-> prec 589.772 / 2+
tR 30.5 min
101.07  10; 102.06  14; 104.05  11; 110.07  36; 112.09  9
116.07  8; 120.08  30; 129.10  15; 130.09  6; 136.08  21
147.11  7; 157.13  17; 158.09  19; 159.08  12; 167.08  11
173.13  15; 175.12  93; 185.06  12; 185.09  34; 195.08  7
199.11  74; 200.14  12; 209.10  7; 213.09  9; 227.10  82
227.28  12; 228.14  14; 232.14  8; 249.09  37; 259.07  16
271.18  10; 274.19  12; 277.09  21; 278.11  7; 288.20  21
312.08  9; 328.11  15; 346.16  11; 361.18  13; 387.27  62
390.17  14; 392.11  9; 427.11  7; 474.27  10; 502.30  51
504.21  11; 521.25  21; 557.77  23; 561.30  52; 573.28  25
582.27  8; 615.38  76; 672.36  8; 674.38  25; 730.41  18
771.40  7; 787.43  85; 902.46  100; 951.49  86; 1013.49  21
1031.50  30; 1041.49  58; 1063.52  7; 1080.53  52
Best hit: M[Oxidation]EDGDLDVLR - 99%
Modified residues: oxidation on M1; Chemical formula: C47H79N13O20S; Share of listed intensity explained: 46%; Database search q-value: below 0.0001
Annotated peaks:
102.06	imm E
104.05	imm M
112.09	imm R-NH3
158.09	y1-NH3
175.12	y1
213.09	b2-CH4SO
249.09	a2
259.07	b2-H2O
271.18	y2-NH3
277.09	b2
288.20	y2
328.11	b3-CH4SO
387.27	y3
392.11	b3
502.30	y4
557.77	prec-CH4SO 2+
615.38	y5
730.41	y6
787.43	y7
902.46	y8
1013.49	y9-H2O
1031.50	y9

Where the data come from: The digesting enzyme was trypsin. Ion dissociation was performed by HCD.